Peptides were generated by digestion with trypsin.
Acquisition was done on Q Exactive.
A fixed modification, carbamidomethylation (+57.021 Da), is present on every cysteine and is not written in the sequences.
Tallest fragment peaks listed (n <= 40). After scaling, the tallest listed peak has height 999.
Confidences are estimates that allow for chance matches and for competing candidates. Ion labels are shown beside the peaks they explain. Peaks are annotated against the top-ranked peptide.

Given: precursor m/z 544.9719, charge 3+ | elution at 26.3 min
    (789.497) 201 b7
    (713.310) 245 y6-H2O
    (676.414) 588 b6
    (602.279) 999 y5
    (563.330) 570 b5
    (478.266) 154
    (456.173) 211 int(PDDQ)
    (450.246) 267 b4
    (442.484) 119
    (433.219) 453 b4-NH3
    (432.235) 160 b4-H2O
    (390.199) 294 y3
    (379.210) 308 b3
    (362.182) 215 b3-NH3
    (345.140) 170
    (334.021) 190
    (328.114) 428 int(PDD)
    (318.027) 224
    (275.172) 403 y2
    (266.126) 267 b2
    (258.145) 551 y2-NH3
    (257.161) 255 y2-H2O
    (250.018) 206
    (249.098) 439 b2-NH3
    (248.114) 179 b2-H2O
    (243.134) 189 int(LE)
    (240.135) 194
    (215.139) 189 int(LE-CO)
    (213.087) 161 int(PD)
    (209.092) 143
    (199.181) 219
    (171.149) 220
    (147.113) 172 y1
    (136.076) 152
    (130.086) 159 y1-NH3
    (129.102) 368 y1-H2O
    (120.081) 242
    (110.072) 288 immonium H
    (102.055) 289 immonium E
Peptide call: QHLALLLLEPDDQK - 99%
Mods: none
Chemical formula: C73H121N19O23
Theoretical neutral mass: 1631.8883 Da
Neutral mass: 1631.894 Da